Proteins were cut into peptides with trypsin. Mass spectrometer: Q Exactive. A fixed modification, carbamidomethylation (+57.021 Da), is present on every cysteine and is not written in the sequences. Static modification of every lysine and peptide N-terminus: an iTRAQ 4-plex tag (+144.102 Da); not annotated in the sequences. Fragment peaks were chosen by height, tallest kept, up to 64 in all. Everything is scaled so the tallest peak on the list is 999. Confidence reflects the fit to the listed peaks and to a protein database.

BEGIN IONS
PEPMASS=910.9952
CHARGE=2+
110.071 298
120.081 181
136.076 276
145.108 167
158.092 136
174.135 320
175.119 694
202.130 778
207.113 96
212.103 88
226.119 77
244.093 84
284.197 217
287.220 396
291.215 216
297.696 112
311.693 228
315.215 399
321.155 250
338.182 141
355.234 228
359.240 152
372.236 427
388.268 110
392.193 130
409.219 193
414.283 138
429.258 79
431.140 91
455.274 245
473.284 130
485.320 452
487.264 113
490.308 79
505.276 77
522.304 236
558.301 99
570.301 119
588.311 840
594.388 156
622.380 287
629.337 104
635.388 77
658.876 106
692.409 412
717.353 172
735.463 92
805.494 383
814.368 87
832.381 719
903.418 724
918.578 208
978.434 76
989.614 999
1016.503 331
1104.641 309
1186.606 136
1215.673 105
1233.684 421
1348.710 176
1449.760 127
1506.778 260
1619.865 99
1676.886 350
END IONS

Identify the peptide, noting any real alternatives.
  GLGTDEDAIIGILAYR (prob. 99%)

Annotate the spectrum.
y9 989.614
b5 588.311
b1 202.130
b8 903.418
b7 832.381
y1 175.119
b3 372.236
y11 1233.684
y6 692.409
b2 315.215
a2 287.220
y7 805.494
b9 1016.503
a1 174.135
y10 1104.641
Y immonium 136.076
y14 1506.778
y2-17 321.155
b4-18 455.274
y4 522.304
int. AIIG 355.234
int. IIG 284.197
y8 918.578
y3 409.219
y12 1348.710
b6 717.353
intact tag 145.108
y2 338.182
b11 1186.606
y1-17 158.092
y3-17 392.193
b4 473.284
y13 1449.760
b5-18 570.301
y11-18 1215.673
y15 1619.865
int. DEDA 431.140
b7-18 814.368
y5 635.388
y4-17 505.276

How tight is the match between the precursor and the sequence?
A theoretical m/z of 910.9974 puts the error at -2.4 ppm.

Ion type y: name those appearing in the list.
y1, y2, y3, y4, y5, y6, y7, y8, y9, y10, y11, y12, y13, y14 and y15.

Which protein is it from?
Annexin A4 (Anxa4, P97429), residues 29 to 44.